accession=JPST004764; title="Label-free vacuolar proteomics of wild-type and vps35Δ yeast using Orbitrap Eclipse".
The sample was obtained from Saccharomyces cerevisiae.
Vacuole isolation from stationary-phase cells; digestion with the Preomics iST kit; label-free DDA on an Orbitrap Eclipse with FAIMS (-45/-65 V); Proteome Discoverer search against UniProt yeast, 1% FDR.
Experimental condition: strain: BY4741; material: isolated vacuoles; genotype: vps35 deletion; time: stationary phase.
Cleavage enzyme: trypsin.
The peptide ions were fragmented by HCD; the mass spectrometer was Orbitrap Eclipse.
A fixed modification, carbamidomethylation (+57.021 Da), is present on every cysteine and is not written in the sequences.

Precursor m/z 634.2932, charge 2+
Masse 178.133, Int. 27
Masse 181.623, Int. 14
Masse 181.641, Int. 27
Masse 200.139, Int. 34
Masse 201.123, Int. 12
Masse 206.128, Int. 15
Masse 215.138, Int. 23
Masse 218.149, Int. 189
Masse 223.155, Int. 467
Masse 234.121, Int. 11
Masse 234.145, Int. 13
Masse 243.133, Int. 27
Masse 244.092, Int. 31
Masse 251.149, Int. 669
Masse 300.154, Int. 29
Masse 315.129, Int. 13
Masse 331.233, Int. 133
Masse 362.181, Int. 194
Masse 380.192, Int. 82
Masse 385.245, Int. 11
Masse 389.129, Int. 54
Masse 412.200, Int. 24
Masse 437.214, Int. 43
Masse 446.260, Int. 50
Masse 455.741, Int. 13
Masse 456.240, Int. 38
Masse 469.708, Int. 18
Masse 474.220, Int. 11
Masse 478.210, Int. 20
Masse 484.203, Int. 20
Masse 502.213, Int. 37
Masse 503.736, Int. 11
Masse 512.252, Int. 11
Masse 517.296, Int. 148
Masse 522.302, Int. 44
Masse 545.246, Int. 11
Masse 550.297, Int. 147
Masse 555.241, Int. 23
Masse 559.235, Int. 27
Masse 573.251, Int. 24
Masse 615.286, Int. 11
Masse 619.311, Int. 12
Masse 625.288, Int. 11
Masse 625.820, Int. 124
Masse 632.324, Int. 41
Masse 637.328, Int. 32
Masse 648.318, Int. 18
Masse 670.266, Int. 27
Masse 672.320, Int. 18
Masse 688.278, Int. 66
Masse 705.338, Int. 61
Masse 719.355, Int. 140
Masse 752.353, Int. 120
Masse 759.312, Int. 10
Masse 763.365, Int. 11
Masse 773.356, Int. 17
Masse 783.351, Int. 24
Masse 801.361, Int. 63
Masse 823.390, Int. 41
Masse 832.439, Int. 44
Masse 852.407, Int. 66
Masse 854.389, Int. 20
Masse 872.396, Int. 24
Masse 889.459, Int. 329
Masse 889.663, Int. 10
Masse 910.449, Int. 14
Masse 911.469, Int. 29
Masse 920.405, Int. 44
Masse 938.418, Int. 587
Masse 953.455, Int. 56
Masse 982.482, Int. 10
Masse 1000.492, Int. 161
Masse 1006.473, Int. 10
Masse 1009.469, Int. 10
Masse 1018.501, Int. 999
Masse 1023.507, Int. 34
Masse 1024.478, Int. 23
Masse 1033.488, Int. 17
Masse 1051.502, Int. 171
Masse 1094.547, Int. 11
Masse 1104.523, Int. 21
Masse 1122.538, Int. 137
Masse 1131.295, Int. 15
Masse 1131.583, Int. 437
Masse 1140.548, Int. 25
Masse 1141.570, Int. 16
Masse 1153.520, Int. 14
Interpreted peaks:
234.145,y2
478.210,y4
648.318,y6
705.338,y7
852.407,y8
953.455,y9
244.092,b3
315.129,b4
1006.473,y10-H2O
625.288,parent-H2O²⁺
Suggested sequence: GGEATFGGIDESK
Confidence: 0.90
Modified residues: none
Calculated monoisotopic mass: 1266.5728 Da
Bonds covered: 7 of 12
Protein match: Saccharopepsin (PEP4, P07267)
Measured neutral mass: 1266.572 Da
Peptide ends: one end was not made by the enzyme
Stretches of unproven order: G1-E3, G8-I9, D10-E11, S12-K13